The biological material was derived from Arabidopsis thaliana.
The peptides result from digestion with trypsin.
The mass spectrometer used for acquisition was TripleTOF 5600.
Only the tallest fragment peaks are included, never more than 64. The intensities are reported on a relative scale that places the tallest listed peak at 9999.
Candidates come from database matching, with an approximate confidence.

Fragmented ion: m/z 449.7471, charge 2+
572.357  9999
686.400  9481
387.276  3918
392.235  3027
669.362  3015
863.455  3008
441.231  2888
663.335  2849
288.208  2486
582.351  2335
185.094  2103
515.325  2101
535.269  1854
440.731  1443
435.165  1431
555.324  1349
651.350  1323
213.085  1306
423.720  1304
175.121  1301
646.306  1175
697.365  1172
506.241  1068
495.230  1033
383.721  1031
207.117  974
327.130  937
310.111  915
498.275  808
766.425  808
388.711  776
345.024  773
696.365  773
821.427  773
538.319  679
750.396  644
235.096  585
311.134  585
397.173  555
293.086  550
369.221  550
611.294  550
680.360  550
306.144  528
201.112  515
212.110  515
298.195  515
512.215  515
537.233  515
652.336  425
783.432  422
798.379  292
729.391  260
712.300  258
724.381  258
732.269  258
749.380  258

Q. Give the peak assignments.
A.
y1 +R	175.121
y2 +L	288.208
y3 +V	387.276
y4 +Q	515.325
y5 +G	572.357
y6 +N	686.400
y7 +P	783.432
y7^2+	392.235
b2 +DP	213.085
b3 +N	327.130
b5 +GQ	512.215
b6 +V	611.294
b7 +L	724.381
y5-NH3	555.324
y6-NH3	669.362
y7-NH3	766.425
y7-NH3^2+	383.721
b3-NH3	310.111
a2	185.094
prec-H2O^2+	440.731
prec-NH3^2+	441.231

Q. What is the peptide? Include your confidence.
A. DPNGQVLR
Conf.: secure

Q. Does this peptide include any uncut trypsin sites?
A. No, none.

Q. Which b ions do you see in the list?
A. b2, b3, b5, b6 and b7.